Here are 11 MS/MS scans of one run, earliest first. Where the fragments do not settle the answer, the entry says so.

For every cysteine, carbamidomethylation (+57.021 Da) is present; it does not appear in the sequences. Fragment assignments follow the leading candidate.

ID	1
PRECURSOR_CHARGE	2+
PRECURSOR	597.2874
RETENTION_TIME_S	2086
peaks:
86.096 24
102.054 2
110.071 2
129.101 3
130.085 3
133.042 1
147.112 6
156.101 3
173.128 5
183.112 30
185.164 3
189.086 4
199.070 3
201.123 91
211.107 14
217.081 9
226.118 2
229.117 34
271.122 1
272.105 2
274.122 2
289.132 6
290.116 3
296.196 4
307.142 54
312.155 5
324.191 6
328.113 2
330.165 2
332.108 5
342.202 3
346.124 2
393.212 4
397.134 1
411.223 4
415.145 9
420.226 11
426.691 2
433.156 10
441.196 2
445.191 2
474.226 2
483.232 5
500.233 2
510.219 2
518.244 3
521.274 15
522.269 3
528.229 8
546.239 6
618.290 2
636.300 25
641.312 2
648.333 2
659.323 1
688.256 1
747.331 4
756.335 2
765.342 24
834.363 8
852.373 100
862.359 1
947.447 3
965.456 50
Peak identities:
  147.11 y1
  307.14 y2
  420.23 y3
  521.27 y4
  636.30 y5
  765.34 y6
  852.37 y7
  426.69 y7^2
  965.46 y8
  483.23 y8^2
  229.12 b2
  342.20 b3
  129.10 y1-H2O
  130.09 y1-NH3
  289.13 y2-H2O
  290.12 y2-NH3
  618.29 y5-H2O
  747.33 y6-H2O
  834.36 y7-H2O
  947.45 y8-H2O
  474.23 y8-H2O^2
  211.11 b2-H2O
  324.19 b3-H2O
  411.22 b4-H2O
  756.34 b7-H2O
  102.05 a1
  201.12 a2
  189.09 internal SE-CO
  199.07 internal SE-H2O
  217.08 internal SE
  274.12 internal IC
  312.16 internal ISE-H2O
  328.11 internal EDT-H2O
  330.17 internal ISE
  332.11 internal SED
  346.12 internal EDT
  433.16 internal SEDT
  445.19 internal ISED
  86.10 imm. L/I
  133.04 imm. C(cam)
Proposed sequence: EVISEDTICK
Probability correct: 99%
Other contenders: none
Formula: C49H84N12O20S; Share of listed intensity explained: 85%; Cleavages seen: 8 of 9; Protein: Hydrogenase maturation factor HypA (hypA, Q6M0H0); Observed mass: 1192.560 Da; Specificity: one end was not made by the enzyme

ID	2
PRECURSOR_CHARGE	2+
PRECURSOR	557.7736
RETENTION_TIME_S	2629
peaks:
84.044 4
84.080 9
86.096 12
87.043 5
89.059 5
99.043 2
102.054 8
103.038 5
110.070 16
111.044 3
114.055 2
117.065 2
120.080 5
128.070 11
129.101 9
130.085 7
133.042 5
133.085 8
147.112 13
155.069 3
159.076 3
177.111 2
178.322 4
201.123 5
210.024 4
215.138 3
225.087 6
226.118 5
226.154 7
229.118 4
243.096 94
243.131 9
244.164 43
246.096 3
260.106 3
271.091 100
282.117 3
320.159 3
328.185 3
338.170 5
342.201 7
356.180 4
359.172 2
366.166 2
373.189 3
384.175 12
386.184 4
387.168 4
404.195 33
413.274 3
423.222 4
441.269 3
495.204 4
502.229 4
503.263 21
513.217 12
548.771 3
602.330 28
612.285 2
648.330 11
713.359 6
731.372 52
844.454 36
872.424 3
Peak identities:
  147.11 y1
  244.16 y2
  404.20 y3
  503.26 y4
  602.33 y5
  731.37 y6
  844.45 y7
  271.09 b2
  384.18 b3
  513.22 b4
  612.29 b5
  129.10 y1-H2O
  130.09 y1-NH3
  226.15 y2-H2O
  386.18 y3-H2O
  387.17 y3-NH3
  713.36 y6-H2O
  366.17 b3-H2O
  495.20 b4-H2O
  114.06 a1
  243.10 a2
  356.18 a3
  548.77 prec-H2O^2
  201.12 internal EV-CO
  215.14 internal EL-CO
  229.12 internal EV
  243.13 internal EL
  260.11 internal VC
  328.19 internal EVV
  342.20 internal LEV
  359.17 internal VVC
  441.27 internal LEVV
  84.04 imm. E-H2O
  84.08 imm. K-NH3
  86.10 imm. L/I
  102.05 imm. E
  133.04 imm. C(cam)
Proposed sequence: (+26)-DELEVVCPK
Probability correct: 80%
Other contenders: none
Observed mass: 1113.533 Da

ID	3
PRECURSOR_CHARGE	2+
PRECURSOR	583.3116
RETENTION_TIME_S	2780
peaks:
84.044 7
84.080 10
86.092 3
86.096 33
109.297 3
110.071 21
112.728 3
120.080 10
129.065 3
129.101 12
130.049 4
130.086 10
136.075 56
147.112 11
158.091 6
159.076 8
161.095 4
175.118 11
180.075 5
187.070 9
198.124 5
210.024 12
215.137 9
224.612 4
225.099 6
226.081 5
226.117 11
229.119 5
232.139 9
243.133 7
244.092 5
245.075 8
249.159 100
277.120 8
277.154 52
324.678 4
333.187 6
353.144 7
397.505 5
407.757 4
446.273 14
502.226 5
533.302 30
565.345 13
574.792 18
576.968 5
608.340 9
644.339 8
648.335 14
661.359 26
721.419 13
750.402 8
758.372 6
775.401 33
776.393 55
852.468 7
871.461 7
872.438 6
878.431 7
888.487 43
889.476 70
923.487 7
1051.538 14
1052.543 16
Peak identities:
  175.12 y1
  232.14 y2
  333.19 y3
  446.27 y4
  533.30 y5
  661.36 y6
  776.39 y7
  889.48 y8
  1052.54 y9
  277.15 b2
  158.09 y1-NH3
  644.34 y6-NH3
  758.37 y7-H2O
  871.46 y8-H2O
  872.44 y8-NH3
  249.16 a2
  574.79 prec-NH3^2
  159.08 internal TG
  215.14 internal LT
  229.12 internal LN(deam)
  244.09 internal N(deam)Q
  84.04 imm. Q-NH3
  86.10 imm. L/I
  136.08 imm. Y
Proposed sequence: IYLN(deam)QSLTGR
Probability correct: 95%
Other contenders: none
Formula: C51H84N14O17; Share of listed intensity explained: 60%; Cleavages seen: 9 of 9; Observed mass: 1164.609 Da

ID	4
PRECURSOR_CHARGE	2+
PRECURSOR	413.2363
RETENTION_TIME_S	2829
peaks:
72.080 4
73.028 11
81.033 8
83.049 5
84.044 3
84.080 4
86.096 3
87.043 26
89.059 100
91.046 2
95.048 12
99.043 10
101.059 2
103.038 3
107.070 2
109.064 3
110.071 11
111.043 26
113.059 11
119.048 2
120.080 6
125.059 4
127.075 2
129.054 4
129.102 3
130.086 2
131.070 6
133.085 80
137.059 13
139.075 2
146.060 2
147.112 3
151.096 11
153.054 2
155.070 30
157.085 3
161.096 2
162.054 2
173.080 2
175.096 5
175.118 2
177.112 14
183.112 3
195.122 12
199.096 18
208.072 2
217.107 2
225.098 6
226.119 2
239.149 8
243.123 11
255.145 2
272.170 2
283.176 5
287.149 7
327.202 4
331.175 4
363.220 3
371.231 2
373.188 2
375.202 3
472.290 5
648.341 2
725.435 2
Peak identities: no ion series assigned
Proposed sequence: no confident match
Observed mass: 824.458 Da

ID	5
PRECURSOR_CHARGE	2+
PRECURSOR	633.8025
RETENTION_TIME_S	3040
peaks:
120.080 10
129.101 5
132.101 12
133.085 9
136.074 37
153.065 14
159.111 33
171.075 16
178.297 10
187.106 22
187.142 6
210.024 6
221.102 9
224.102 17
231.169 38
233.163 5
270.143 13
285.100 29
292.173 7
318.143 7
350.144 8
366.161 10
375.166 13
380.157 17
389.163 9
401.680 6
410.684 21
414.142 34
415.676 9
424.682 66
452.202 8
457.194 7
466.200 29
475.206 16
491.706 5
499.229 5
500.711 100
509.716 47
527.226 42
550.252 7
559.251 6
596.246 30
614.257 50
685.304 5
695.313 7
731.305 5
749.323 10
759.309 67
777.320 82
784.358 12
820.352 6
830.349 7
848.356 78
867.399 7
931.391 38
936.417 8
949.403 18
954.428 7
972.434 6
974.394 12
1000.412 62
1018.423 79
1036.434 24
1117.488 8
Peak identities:
  132.10 y1
  231.17 y2
  285.10 b2
  414.14 b3
  527.23 b4
  614.26 b5
  777.32 b6
  389.16 b6^2
  848.36 b7
  424.68 b7^2
  949.40 b8
  475.21 b8^2
  1036.43 b9
  221.10 b2-CH4SO
  350.14 b3-CH4SO
  596.25 b5-H2O
  759.31 b6-H2O
  380.16 b6-H2O^2
  784.36 b7-CH4SO
  830.35 b7-H2O
  415.68 b7-H2O^2
  931.39 b8-H2O
  466.20 b8-H2O^2
  972.43 b9-CH4SO
  1018.42 b9-H2O
  509.72 b9-H2O^2
  1117.49 b10-H2O
  559.25 b10-H2O^2
  499.23 a4
  749.32 a6
  159.11 internal SV-CO
  187.11 internal SV
  136.07 imm. Y
Proposed sequence: M(ox)HELSYATSVL
Probability correct: 95%
Other contenders: MH(ox)ELSYATSVL 5%
Formula: C55H87N13O19S; Share of listed intensity explained: 70%; Cleavages seen: 9 of 10; Protein: Hydrogenase maturation factor HypA (hypA, Q6M0H0); Observed mass: 1265.590 Da; Specificity: one end was not made by the enzyme

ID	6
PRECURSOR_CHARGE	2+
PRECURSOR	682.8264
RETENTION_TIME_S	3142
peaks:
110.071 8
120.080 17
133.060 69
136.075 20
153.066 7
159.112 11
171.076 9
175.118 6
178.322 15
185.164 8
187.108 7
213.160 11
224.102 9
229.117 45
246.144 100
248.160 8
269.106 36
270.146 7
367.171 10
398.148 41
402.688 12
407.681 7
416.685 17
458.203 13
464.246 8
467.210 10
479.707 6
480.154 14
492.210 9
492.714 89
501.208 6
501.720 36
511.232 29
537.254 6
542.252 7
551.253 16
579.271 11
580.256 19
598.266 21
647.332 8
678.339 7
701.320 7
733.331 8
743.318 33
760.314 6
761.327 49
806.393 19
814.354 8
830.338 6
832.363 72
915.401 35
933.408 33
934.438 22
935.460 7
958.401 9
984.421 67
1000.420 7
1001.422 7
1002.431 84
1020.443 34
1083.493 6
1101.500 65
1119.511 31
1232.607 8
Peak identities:
  133.06 y1
  246.14 y2
  269.11 b2
  398.15 b3
  511.23 b4
  598.27 b5
  761.33 b6
  832.36 b7
  416.69 b7^2
  933.41 b8
  467.21 b8^2
  1020.44 b9
  1119.51 b10
  229.12 y2-NH3
  580.26 b5-H2O
  743.32 b6-H2O
  814.35 b7-H2O
  407.68 b7-H2O^2
  915.40 b8-H2O
  458.20 b8-H2O^2
  1002.43 b9-H2O
  501.72 b9-H2O^2
  1101.50 b10-H2O
  551.25 b10-H2O^2
  733.33 a6
  159.11 internal SV-CO
  185.16 internal VL-CO
  187.11 internal SV
  213.16 internal VL
  110.07 imm. H
  136.08 imm. Y
Proposed sequence: MHELSYATSVLN
Probability correct: 99%
Other contenders: none
Formula: C59H93N15O20S; Share of listed intensity explained: 69%; Cleavages seen: 10 of 11; Protein: Hydrogenase maturation factor HypA (hypA, Q6M0H0); Observed mass: 1363.638 Da; Specificity: one end was not made by the enzyme

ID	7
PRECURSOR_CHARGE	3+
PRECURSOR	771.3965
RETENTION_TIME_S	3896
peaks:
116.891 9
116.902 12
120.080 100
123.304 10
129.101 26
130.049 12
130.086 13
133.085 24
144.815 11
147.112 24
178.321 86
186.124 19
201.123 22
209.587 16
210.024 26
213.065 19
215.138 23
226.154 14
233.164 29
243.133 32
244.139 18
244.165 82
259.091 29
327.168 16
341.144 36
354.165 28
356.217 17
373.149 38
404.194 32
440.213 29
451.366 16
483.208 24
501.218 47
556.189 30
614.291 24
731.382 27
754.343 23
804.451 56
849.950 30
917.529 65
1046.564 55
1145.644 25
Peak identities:
  147.11 y1
  804.45 y8
  917.53 y9
  1046.56 y10
  1145.64 y11
  849.95 y16^2
  259.09 b2
  501.22 b4
  129.10 y1-H2O
  130.09 y1-NH3
  354.17 b3-H2O
  483.21 b4-H2O
  341.14 internal PEN
  356.22 internal IEI
  440.21 internal PENV
Proposed sequence: EEIEIPENVNVEIN(deam)GSTVVVK
Probability correct: 80%
Other contenders: none
Observed mass: 2311.168 Da

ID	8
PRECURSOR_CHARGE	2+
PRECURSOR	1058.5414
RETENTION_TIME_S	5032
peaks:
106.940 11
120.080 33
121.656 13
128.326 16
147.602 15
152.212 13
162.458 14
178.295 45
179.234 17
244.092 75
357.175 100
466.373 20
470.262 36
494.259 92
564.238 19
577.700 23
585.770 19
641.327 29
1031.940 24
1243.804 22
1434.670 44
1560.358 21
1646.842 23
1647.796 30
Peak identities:
  494.26 y4
  641.33 y5
  244.09 b2
  357.18 b3
  470.26 b4
  120.08 imm. F
Proposed sequence: NEIILVNCYELLFPSYK via the M+1 peak
Probability correct: 30%
Other contenders: NELILVNCYELLFPSYK via the M+1 peak 30%; NEIILVNCYELIFPSYK via the M+1 peak 30%
Observed mass: 2115.068 Da (M+1 peak)

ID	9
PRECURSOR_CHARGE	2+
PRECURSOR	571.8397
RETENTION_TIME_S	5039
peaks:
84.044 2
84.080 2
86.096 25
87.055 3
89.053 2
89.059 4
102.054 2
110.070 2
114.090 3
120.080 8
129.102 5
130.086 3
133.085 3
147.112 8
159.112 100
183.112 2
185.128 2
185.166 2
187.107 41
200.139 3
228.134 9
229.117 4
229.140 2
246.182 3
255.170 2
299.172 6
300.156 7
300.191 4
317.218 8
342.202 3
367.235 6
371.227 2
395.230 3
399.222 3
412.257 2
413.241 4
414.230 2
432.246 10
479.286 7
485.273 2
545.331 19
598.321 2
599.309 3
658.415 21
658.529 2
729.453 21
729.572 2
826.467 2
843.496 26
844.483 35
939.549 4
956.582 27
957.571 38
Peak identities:
  147.11 y1
  246.18 y2
  317.22 y3
  432.25 y4
  545.33 y5
  658.42 y6
  729.45 y7
  843.50 y8
  956.58 y9
  187.11 b2
  300.19 b3
  414.23 b4
  485.27 b5
  826.47 b8
  129.10 y1-H2O
  130.09 y1-NH3
  413.24 y8-H2O^2
  939.55 y9-NH3
  159.11 a2
  185.13 internal AI
  200.14 internal LN-CO
  228.13 internal LN
  229.12 internal LD
  299.17 internal LNA
  300.16 internal LDA
  342.20 internal ILD
  399.22 internal LDAV
  412.26 internal LNAI
  84.08 imm. K-NH3
  86.10 imm. L/I
  87.06 imm. N
Proposed sequence: SVLNAILDAVK
Probability correct: 99%
Other contenders: none
Formula: C51H91N13O16; Share of listed intensity explained: 74%; Cleavages seen: 9 of 10; Protein: Hydrogenase maturation factor HypA (hypA, Q6M0H0); Observed mass: 1141.665 Da; Specificity: one end was not made by the enzyme

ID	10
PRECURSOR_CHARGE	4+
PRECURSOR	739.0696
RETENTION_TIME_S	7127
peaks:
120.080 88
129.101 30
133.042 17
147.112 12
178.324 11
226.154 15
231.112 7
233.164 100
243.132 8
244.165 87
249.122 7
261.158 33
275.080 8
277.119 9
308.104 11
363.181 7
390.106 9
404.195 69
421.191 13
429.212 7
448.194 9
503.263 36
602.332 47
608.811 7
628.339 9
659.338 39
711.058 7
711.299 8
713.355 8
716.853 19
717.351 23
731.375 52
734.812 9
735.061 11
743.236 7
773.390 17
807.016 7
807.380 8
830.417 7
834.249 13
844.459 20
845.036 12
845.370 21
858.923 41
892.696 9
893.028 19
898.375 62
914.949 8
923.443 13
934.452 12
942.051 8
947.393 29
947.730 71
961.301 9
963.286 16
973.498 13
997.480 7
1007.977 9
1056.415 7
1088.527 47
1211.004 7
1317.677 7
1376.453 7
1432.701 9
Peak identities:
  147.11 y1
  244.17 y2
  404.20 y3
  503.26 y4
  602.33 y5
  731.38 y6
  844.46 y7
  973.50 y8
  1088.53 y9
  608.81 y10^2
  1317.68 y11
  659.34 y11^2
  1432.70 y12
  716.85 y12^2
  773.39 y13^2
  830.42 y14^2
  858.92 y15^2
  934.45 y16^2
  1007.98 y17^2
  807.02 y20^3
  845.04 y21^3
  898.38 y22^3
  947.39 y23^3
  261.16 b2
  421.19 b3
  129.10 y1-H2O
  226.15 y2-H2O
  713.36 y6-H2O
  233.16 a2
  734.81 prec-NH3^4
  243.13 internal EL
  249.12 internal EF-CO
  275.08 internal CN
  277.12 internal EF
  308.10 internal FC
  390.11 internal CND
  120.08 imm. F
  133.04 imm. C(cam)
  717.35 y12^2 M+1
  735.06 prec-NH3^4 M+1
  845.37 y21^3 M+1
  947.73 y23^3 M+1
Proposed sequence: IFCNDCEFEGNLDTKDELEVVCPK with a sodium ion in place of a proton (+21.982 Da); the site is not settled
Probability correct: 90%
Other contenders: none
Protein: Hydrogenase maturation factor HypA (hypA, Q6M0H0); Observed mass: 2952.249 Da

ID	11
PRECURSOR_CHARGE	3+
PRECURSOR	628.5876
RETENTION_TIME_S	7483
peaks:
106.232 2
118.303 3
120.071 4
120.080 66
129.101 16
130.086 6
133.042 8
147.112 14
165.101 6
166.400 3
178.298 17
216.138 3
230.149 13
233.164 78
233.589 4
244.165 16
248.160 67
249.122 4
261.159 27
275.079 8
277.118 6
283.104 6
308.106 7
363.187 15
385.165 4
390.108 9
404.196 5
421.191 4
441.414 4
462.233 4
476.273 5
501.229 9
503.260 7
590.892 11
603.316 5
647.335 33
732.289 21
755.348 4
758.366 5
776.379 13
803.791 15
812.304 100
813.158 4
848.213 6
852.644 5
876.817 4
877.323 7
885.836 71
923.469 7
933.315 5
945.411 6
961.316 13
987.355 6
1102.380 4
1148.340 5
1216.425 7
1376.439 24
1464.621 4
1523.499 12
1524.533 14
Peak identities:
  147.11 y1
  248.16 y2
  363.19 y3
  476.27 y4
  647.34 y6
  776.38 y7
  732.29 y12^2
  812.30 y13^2
  885.84 y14^2
  590.89 y14^3
  261.16 b2
  421.19 b3
  961.32 b7
  129.10 y1-H2O
  130.09 y1-NH3
  230.15 y2-H2O
  758.37 y7-H2O
  803.79 y13-NH3^2
  877.32 y14-NH3^2
  233.16 a2
  933.32 a7
  249.12 internal EF-CO
  275.08 internal CN
  277.12 internal EF
  308.11 internal FC
  120.08 imm. F
  133.04 imm. C(cam)
Proposed sequence: IFCNDCEFEGNLDTK with a sodium ion in place of a proton (+21.982 Da); the site is not settled
Probability correct: 90%
Other contenders: none
Protein: Hydrogenase maturation factor HypA (hypA, Q6M0H0); Observed mass: 1882.741 Da

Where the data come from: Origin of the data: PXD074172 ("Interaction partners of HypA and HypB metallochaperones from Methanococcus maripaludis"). This sample is of Methanococcus maripaludis origin. The study identifies proteins that interact with the nickel metallochaperones HypA and HypB in the methanogen Methanococcus maripaludis. Strep-tagged HypA or HypB was overexpressed in M. maripaludis and affinity purified, and co-purifying proteins were identified by LC-MS/MS. Cleavage enzyme: trypsin. Measured on Orbitrap Fusion Lumos.